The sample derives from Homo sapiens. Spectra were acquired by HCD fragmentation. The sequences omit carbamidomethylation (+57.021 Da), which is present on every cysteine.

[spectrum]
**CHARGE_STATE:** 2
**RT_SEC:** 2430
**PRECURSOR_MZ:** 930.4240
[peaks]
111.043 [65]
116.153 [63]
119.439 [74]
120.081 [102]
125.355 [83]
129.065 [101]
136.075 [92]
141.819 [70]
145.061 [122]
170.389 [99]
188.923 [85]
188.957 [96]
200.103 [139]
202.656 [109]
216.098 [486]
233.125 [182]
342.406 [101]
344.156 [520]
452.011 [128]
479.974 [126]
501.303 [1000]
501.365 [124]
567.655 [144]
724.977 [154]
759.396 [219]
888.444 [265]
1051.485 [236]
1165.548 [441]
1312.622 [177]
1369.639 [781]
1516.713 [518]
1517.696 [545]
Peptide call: SGAQFGFNYEEEPSVAK
Certainty: firm
Alternatives: none in contention
Modified residues: none; Elemental formula: C83H118N20O29; Explained intensity: 68%; Cleavages seen: 10 of 16; Protein match: Storkhead-box protein 1 (STOX1, Q6ZVD7); Residues: 826-842; Order not fixed by the main ion series: S1-G2, P13-K17
Annotation: 120.081 immonium F; 136.075 immonium Y; 145.061 b2; 200.103 int AQ; 216.098 b3; 344.156 b4; 501.303 y5; 759.396 y7; 888.444 y8; 1051.485 y9; 1165.548 y10; 1312.622 y11; 1369.639 y12; 1516.713 y13